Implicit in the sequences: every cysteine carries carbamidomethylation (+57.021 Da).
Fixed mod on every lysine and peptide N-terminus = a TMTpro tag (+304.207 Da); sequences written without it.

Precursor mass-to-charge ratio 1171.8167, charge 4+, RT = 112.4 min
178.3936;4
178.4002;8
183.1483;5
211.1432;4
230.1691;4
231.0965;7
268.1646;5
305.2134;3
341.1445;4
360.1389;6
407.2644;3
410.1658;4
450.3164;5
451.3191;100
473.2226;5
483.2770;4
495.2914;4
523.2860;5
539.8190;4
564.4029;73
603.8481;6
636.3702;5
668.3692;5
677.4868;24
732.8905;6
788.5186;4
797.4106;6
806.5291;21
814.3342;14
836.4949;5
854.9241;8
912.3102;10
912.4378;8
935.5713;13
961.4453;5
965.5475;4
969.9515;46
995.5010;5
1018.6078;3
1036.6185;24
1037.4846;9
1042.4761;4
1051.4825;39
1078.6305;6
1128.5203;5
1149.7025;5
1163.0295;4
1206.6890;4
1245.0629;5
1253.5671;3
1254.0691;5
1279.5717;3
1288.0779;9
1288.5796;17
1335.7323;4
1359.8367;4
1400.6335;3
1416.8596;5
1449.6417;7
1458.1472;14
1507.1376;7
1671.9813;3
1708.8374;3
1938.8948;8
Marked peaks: y1 +K 451.32, y2 +I 564.40, y3 +L 677.49, y4 +E 806.53, y5 +E 935.57, y6 +T 1036.62, y7 +L 1149.70, y9 +PL 1359.84, y10 +G 1416.86, y13 +PSA 1671.98, y13++ 836.49, b5 965.55, b5++ 483.28, b6 +I 1078.63, b6++ 539.82, b7 +Q 1206.69, b7++ 603.85, b8 +E 1335.73, b8++ 668.37, b9++ +E 732.89, b10++ +E 797.41, b11 +D 1708.84, b11++ 854.92, b12++ +D 912.44, b13 +D 1938.89, b13++ 969.95, b14++ +Y 1051.48, b16++ +PG 1128.52, b18++ +SY 1253.57, b22++ 1507.14, y4-H2O 788.52, y6-H2O 1018.61, b13-NH3++ 961.45, b14-H2O++ 1042.48, b17-H2O++ 1163.03, b18-NH3++ 1245.06, b19-H3PO4++ 1288.08, b21-H3PO4++ 1400.63, b22-H3PO4++ 1458.15, internal PL-CO 183.15, internal PL 211.14, internal TE 231.10, internal GPL 268.16, internal PQD 341.14, internal TEE 360.14, internal LTEE 473.22, internal PSAGPL 523.29, whole tag 305.21, b18++ M+1 1254.07, b19-H3PO4++ M+1 1288.58
Leading candidate: RTFQQIQEEEDDDYPGSYS(ph)PQDPSAGPLLTEELIK (fair) / RTFQQIQEEEDDDYPGS(ph)YSPQDPSAGPLLTEELIK (speculative)
The doubt is over which residue is modified.
Taxon: Homo sapiens
Measured neutral mass: 4683.238 Da

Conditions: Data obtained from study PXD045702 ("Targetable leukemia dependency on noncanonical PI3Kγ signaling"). Species sampled: Homo sapiens. The protease here was trypsin. Fragmentation by HCD; spectra measured on Orbitrap Fusion Lumos.